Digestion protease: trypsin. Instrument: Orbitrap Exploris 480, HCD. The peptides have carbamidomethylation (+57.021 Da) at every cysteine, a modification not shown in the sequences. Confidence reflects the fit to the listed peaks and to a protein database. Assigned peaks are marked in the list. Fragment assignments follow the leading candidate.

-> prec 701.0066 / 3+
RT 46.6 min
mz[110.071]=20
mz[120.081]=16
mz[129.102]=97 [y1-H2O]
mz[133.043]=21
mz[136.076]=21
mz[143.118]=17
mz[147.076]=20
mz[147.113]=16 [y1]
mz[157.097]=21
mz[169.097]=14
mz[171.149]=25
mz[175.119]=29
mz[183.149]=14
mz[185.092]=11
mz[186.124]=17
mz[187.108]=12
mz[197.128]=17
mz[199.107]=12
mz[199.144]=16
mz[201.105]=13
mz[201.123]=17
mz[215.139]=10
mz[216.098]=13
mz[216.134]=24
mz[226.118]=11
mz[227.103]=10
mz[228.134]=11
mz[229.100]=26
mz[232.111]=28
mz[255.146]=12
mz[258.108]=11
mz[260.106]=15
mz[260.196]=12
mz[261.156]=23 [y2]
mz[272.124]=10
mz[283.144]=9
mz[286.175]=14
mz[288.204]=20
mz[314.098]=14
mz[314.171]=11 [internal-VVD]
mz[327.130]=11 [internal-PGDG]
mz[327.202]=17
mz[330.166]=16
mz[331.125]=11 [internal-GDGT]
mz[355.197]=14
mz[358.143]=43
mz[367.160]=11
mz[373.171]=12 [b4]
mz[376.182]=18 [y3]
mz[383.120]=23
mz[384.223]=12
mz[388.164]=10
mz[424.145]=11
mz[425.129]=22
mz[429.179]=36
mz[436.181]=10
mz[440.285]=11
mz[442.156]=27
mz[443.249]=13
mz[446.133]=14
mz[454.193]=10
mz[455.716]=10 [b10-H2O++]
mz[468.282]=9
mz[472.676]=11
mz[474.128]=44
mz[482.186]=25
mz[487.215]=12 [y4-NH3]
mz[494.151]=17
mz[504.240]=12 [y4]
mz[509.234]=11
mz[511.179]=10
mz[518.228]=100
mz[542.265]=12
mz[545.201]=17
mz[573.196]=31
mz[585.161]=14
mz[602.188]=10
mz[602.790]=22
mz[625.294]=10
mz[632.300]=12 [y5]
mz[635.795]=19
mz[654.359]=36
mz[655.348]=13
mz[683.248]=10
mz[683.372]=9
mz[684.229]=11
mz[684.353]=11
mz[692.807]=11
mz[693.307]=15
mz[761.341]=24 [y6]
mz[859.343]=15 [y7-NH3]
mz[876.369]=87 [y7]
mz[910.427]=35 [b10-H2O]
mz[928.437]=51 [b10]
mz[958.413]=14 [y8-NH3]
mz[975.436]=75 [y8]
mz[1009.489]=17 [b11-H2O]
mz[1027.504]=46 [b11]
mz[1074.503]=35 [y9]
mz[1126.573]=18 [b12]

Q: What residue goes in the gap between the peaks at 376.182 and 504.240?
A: The distance between the peaks is 128.058, which fits the residue mass of glutamine (Q), 128.059.

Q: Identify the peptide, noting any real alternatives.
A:
  GDLSKPGDGTVVVDEQQDNK (confident, 99%)

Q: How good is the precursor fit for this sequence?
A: Theoretical m/z 701.0063; mass error +0.4 ppm.

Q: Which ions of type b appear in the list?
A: b4, b10, b11 and b12.

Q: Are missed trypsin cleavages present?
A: Missed cleavages: none.